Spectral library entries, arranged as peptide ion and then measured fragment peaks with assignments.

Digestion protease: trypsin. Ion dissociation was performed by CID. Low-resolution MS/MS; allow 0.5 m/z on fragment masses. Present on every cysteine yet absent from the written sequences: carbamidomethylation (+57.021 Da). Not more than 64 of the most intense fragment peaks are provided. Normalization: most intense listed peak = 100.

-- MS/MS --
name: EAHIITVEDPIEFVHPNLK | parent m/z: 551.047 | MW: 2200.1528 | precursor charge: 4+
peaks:
m/z:201.2, height:2, id:b2
m/z:227.2, height:3
m/z:245.1, height:4
m/z:315.3, height:6
m/z:320.2, height:3, id:b3-H2O
m/z:323.6, height:2
m/z:324.4, height:6
m/z:344.3, height:2
m/z:350.7, height:2
m/z:359.8, height:7
m/z:364.9, height:11
m/z:369.0, height:4
m/z:373.8, height:8
m/z:382.9, height:3
m/z:398.8, height:63, id:y10^3
m/z:399.8, height:2
m/z:405.3, height:3
m/z:406.4, height:2
m/z:409.2, height:3
m/z:411.6, height:3
m/z:425.4, height:3
m/z:427.9, height:7
m/z:471.4, height:6, id:y4
m/z:472.5, height:2, id:y4 13C
m/z:474.2, height:10, id:y12-H2O^3
m/z:492.4, height:2
m/z:564.2, height:6, id:b5
m/z:565.5, height:2
m/z:586.5, height:3
m/z:597.5, height:100, id:y10^2
m/z:598.4, height:11
m/z:608.4, height:3, id:y5
m/z:629.3, height:9
m/z:630.4, height:3
m/z:633.0, height:3
m/z:646.5, height:2
m/z:647.4, height:13, id:b6-H2O
m/z:648.5, height:6, id:b6-H2O 13C
m/z:649.4, height:3
m/z:655.1, height:83, id:y11^2
m/z:655.9, height:14
m/z:665.4, height:9, id:b6
m/z:666.3, height:2, id:b6 13C
m/z:702.5, height:3
m/z:710.6, height:19, id:y12-H2O^2
m/z:716.2, height:4
m/z:717.1, height:3
m/z:718.0, height:5
m/z:719.6, height:90, id:y12^2
m/z:720.4, height:11
m/z:721.2, height:3
m/z:728.4, height:7
m/z:729.4, height:3
m/z:746.4, height:13, id:b7-H2O
m/z:747.4, height:4, id:b7-H2O 13C
m/z:764.5, height:6, id:b7
m/z:765.5, height:3, id:b7 13C
m/z:769.2, height:11, id:y13^2
m/z:770.2, height:4
m/z:819.6, height:5, id:y14^2
m/z:875.6, height:2
m/z:893.6, height:2, id:b8
m/z:990.5, height:3
m/z:1008.5, height:2, id:b9
How sure: near certain

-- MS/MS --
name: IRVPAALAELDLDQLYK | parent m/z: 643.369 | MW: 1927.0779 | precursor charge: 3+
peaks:
m/z:288.2, height:1
m/z:310.3, height:7, id:y2
m/z:311.4, height:2
m/z:340.2, height:1
m/z:361.6, height:5
m/z:383.0, height:2
m/z:397.0, height:9, id:b8^2
m/z:423.3, height:3, id:y3
m/z:424.4, height:2
m/z:429.3, height:2
m/z:447.5, height:2
m/z:461.5, height:21, id:b9^2
m/z:468.6, height:2
m/z:495.5, height:2
m/z:504.2, height:4
m/z:504.9, height:2
m/z:509.5, height:1
m/z:518.1, height:18, id:b10^2
m/z:551.4, height:6, id:y4
m/z:552.4, height:2, id:y4 13C
m/z:666.4, height:17, id:y5
m/z:667.5, height:5, id:y5 13C
m/z:679.6, height:2
m/z:689.7, height:11, id:b13^2
m/z:696.8, height:2
m/z:721.5, height:11, id:b7
m/z:722.5, height:4, id:b7 13C
m/z:739.7, height:2
m/z:753.7, height:18, id:b14^2
m/z:754.5, height:2
m/z:757.6, height:1
m/z:760.8, height:3
m/z:777.4, height:2
m/z:778.1, height:3
m/z:779.5, height:10, id:y6
m/z:780.5, height:3
m/z:781.5, height:2
m/z:792.6, height:6, id:b8
m/z:793.6, height:3, id:b8 13C
m/z:796.3, height:3
m/z:801.2, height:3
m/z:808.6, height:2
m/z:810.3, height:54, id:b15^2
m/z:834.4, height:2
m/z:835.0, height:2
m/z:835.6, height:4
m/z:842.7, height:2
m/z:876.6, height:2
m/z:877.7, height:5
m/z:882.8, height:4
m/z:891.8, height:100, id:b16^2
m/z:892.6, height:9
m/z:893.8, height:2
m/z:894.5, height:24, id:y7
m/z:895.5, height:10, id:y7 13C
m/z:921.6, height:11, id:b9
m/z:922.6, height:6, id:b9 13C
m/z:997.5, height:3
m/z:998.6, height:5
m/z:999.5, height:2
m/z:1007.5, height:6, id:y8
m/z:1008.6, height:3, id:y8 13C
m/z:1136.6, height:3, id:y9
m/z:1137.7, height:2, id:y9 13C
How sure: near certain

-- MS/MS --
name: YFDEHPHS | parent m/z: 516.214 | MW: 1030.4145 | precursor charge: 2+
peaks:
m/z:175.2, height:6
m/z:201.1, height:3
m/z:225.2, height:3, id:y2-H2O
m/z:229.2, height:3
m/z:235.2, height:11
m/z:243.2, height:5, id:y2
m/z:253.2, height:2
m/z:271.3, height:4
m/z:282.5, height:3
m/z:283.3, height:56, id:a2
m/z:284.2, height:7
m/z:310.3, height:2
m/z:311.3, height:16, id:b2
m/z:312.3, height:2
m/z:322.3, height:10, id:y3-H2O
m/z:340.3, height:23, id:y3
m/z:341.3, height:3
m/z:352.4, height:3
m/z:354.3, height:10
m/z:355.3, height:2
m/z:361.4, height:7
m/z:382.3, height:3
m/z:383.5, height:2
m/z:384.4, height:3
m/z:426.1, height:19, id:b3
m/z:427.2, height:5, id:b3 13C
m/z:432.3, height:3
m/z:434.9, height:22, id:y7^2
m/z:438.4, height:3
m/z:440.7, height:2
m/z:441.5, height:7
m/z:527.2, height:2, id:a4
m/z:538.3, height:3
m/z:555.3, height:4, id:b4
m/z:574.5, height:3
m/z:585.3, height:8
m/z:586.4, height:3
m/z:588.3, height:9, id:y5-H2O
m/z:589.3, height:3, id:y5-H2O 13C
m/z:606.3, height:14, id:y5
m/z:607.3, height:5, id:y5 13C
m/z:616.3, height:5
m/z:631.6, height:2
m/z:634.3, height:4
m/z:643.5, height:2
m/z:664.3, height:7, id:a5
m/z:665.3, height:3
m/z:674.4, height:3, id:b5-H2O
m/z:692.3, height:26, id:b5
m/z:693.4, height:8, id:b5 13C
m/z:703.4, height:16, id:y6-H2O
m/z:704.4, height:5, id:y6-H2O 13C
m/z:721.4, height:100, id:y6
m/z:722.4, height:27, id:y6 13C
m/z:765.5, height:5
m/z:770.4, height:5
m/z:771.4, height:3
m/z:802.6, height:2
m/z:850.3, height:2, id:y7-H2O
m/z:868.4, height:14, id:y7
m/z:869.4, height:5, id:y7 13C
m/z:883.6, height:4
m/z:884.6, height:2
m/z:893.5, height:2
How sure: near certain

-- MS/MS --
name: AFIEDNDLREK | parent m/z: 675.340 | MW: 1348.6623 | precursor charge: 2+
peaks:
m/z:219.1, height:14, id:b2
m/z:255.2, height:18
m/z:256.2, height:20
m/z:257.2, height:9
m/z:272.3, height:10
m/z:332.3, height:11, id:b3
m/z:358.3, height:12
m/z:375.3, height:15
m/z:387.4, height:11
m/z:415.5, height:9
m/z:417.3, height:11
m/z:427.6, height:9
m/z:428.6, height:10
m/z:432.3, height:26, id:y3
m/z:445.3, height:23, id:y7^2
m/z:474.3, height:12
m/z:497.3, height:9
m/z:500.7, height:18
m/z:501.5, height:9
m/z:509.9, height:50, id:y8^2
m/z:511.5, height:8
m/z:515.2, height:8
m/z:527.3, height:10
m/z:532.4, height:9
m/z:542.5, height:11
m/z:543.4, height:19
m/z:544.3, height:21
m/z:545.4, height:71, id:y4
m/z:546.4, height:22, id:y4 13C
m/z:548.4, height:12
m/z:550.3, height:12
m/z:551.4, height:10
m/z:587.3, height:13
m/z:593.4, height:9
m/z:595.4, height:16
m/z:774.4, height:70, id:y6
m/z:775.4, height:22, id:y6 13C
m/z:805.4, height:10, id:b7
m/z:846.4, height:18
m/z:855.4, height:10
m/z:856.5, height:16
m/z:871.4, height:12
m/z:872.5, height:22
m/z:873.4, height:9
m/z:875.3, height:9
m/z:889.5, height:82, id:y7
m/z:890.5, height:35, id:y7 13C
m/z:892.7, height:9
m/z:985.5, height:8
m/z:1000.5, height:23, id:y8-H2O
m/z:1001.5, height:26, id:y8-NH3
m/z:1002.6, height:16, id:y8-NH3 13C
m/z:1003.5, height:12
m/z:1018.5, height:100, id:y8
m/z:1019.5, height:35, id:y8 13C
m/z:1074.5, height:11, id:b9
m/z:1086.7, height:10
m/z:1103.6, height:12
m/z:1114.7, height:11
m/z:1131.6, height:32, id:y9
m/z:1132.6, height:23, id:y9 13C
m/z:1203.5, height:17, id:b10
m/z:1204.5, height:10, id:b10 13C
m/z:1221.7, height:8
How sure: near certain

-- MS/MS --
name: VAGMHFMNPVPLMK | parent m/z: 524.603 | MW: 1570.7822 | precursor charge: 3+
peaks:
m/z:169.1, height:2
m/z:171.2, height:2
m/z:183.1, height:2
m/z:211.2, height:5
m/z:260.2, height:2, id:y2-H2O
m/z:278.2, height:9, id:y2
m/z:297.3, height:2
m/z:342.2, height:5
m/z:343.0, height:10, id:y6^2
m/z:349.1, height:2
m/z:349.9, height:3
m/z:360.3, height:1
m/z:372.9, height:2
m/z:373.9, height:3
m/z:382.7, height:2
m/z:386.6, height:2
m/z:387.5, height:1
m/z:391.4, height:3, id:y3
m/z:395.2, height:1
m/z:397.4, height:1
m/z:398.4, height:2
m/z:399.9, height:4
m/z:401.1, height:2
m/z:430.7, height:4
m/z:431.4, height:3
m/z:435.4, height:4
m/z:436.3, height:7
m/z:443.8, height:6
m/z:444.9, height:8, id:b8^2
m/z:528.7, height:3
m/z:529.3, height:2
m/z:534.4, height:3
m/z:542.9, height:7, id:b10^2
m/z:544.1, height:1
m/z:563.6, height:1
m/z:587.4, height:2, id:y5
m/z:607.5, height:2, id:y10^2
m/z:619.1, height:1
m/z:628.7, height:2
m/z:673.1, height:2
m/z:674.5, height:3
m/z:675.5, height:3
m/z:678.7, height:2
m/z:680.5, height:2
m/z:684.4, height:21, id:y6
m/z:685.4, height:5, id:y6 13C
m/z:692.7, height:4
m/z:693.3, height:2
m/z:701.6, height:100, id:y12^2
m/z:702.3, height:5
m/z:703.1, height:1
m/z:718.3, height:3
m/z:728.5, height:4
m/z:736.9, height:27, id:y13^2
m/z:737.5, height:18
m/z:772.4, height:3
m/z:773.4, height:2
m/z:774.4, height:2, id:b7
m/z:789.4, height:3
m/z:798.5, height:3, id:y7
m/z:843.3, height:2
m/z:871.4, height:3
m/z:888.4, height:13, id:b8
m/z:889.5, height:5, id:b8 13C
How sure: near certain